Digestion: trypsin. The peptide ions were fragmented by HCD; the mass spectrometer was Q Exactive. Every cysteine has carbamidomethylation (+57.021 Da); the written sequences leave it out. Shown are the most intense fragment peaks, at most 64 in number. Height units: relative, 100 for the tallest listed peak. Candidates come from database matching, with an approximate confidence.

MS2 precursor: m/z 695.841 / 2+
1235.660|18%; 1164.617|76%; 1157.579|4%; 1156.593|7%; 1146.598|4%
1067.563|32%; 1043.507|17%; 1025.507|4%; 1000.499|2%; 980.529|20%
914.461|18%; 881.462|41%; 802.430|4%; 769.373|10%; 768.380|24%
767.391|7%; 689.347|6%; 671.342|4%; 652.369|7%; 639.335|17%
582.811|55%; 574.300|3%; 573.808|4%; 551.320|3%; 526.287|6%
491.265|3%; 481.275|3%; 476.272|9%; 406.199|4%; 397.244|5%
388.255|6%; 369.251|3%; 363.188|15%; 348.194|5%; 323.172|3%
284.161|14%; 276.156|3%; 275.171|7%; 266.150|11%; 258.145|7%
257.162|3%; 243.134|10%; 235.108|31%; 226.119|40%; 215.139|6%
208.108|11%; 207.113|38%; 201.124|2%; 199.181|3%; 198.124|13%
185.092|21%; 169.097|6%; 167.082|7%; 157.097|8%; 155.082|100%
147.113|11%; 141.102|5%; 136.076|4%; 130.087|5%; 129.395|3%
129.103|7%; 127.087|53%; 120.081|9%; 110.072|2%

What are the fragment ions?
  207.113 a2
  235.108 b2
  914.461 y7
  1043.507 y8
  147.113 y1
  120.081 F immonium
  258.145 y2-NH3
  652.369 y5
  129.103 y1-H2O
  1156.593 y9
  275.171 y2
  767.391 y6
  388.255 y3
  348.194 b3
  130.087 y1-NH3
  1025.507 y8-H2O
  136.076 Y immonium
  257.162 y2-H2O
  551.320 y4

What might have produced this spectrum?
SFIEFDTYIQK
Confidence: probable, 90%

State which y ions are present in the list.
y1, y2, y3, y4, y5, y6, y7, y8 and y9.

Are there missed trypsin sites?
Zero.

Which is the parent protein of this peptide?
Vesicle-trafficking protein SEC22b-A (sec22ba, Q7ZV15, Danio rerio), residues 111 to 121; number of other genes with the same peptide: 4.